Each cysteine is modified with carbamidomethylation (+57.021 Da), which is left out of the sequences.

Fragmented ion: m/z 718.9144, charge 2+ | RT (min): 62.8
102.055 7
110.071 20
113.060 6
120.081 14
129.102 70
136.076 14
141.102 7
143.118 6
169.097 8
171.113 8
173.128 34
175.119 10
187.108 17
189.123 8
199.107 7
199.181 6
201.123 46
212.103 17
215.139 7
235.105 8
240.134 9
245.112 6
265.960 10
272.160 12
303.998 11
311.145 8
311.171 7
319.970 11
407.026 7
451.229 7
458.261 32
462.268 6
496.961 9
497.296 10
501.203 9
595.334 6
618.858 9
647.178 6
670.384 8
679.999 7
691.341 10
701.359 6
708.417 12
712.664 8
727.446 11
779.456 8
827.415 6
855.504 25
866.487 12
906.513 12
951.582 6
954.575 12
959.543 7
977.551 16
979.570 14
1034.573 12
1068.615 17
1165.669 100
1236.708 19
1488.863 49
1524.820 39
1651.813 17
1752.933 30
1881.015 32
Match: TVAPNVQRIPTAGI (very high, 99%)
Modifications: none | Molecular formula: C63H109N19O19 | Calculated mass: 1435.8147 Da | Precursor error: -0.3 ppm | Explained intensity: 39% | Cleavages seen: 9 of 13 | From protein: RNA-binding protein 47 (Rbm47, Q91WT8) | Location: 523-536
Peaks accounted for: 171.113 y_2-H2O+, 173.128 a_2+, 189.123 y_2+, 201.123 b_2+, 272.160 b_3+, 311.171 int(PNV), 458.261 y_5+, 595.334 int(PNVQR), 618.858 y_12++, 708.417 int(PNVQRI), 727.446 y_7+, 855.504 y_8+, 866.487 b_8+, 954.575 y_9+, 979.570 b_9+, 1068.615 y_10+, 1165.669 y_11+, 1236.708 y_12+

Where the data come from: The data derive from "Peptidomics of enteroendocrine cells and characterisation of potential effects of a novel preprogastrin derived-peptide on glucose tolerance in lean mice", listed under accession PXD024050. The sample is from Mus musculus. A protease was not used on the sample before the peptides were measured. Acquisition was done on Q Exactive.